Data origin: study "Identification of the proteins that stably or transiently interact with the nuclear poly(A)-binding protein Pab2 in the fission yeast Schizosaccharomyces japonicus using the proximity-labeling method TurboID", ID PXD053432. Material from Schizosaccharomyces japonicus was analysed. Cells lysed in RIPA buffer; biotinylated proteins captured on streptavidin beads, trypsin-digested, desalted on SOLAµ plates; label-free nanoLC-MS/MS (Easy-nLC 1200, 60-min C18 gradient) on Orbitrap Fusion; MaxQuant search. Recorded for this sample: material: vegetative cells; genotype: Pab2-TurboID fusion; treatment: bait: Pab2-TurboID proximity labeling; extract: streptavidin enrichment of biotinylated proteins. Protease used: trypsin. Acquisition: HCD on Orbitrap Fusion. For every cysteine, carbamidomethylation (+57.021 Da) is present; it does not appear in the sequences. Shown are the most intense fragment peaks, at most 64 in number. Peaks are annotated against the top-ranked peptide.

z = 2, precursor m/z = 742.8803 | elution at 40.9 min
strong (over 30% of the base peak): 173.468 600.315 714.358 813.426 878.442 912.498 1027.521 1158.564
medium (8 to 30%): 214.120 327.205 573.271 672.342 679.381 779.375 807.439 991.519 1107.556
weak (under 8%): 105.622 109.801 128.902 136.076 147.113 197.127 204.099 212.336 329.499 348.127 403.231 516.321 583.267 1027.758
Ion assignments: 600.315 [y5] | 714.358 [y6] | 813.426 [y7] | 912.498 [y8] | 1027.521 [y9] | 1158.564 [y10] | 214.120 [b3] | 327.205 [b4] | 573.271 [b6] | 672.342 [b7]
Top candidate: GGVIMDVVNPEQAR
Posterior probability: 99%
PTMs: none; Molecular formula: C62H105N19O21S; Precursor mass error: +0.5 ppm; Matched intensity: 71%; Bond coverage: 7 of 13; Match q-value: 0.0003; Protein's organism: Schizosaccharomyces japonicus; Observed mass: 1483.746 Da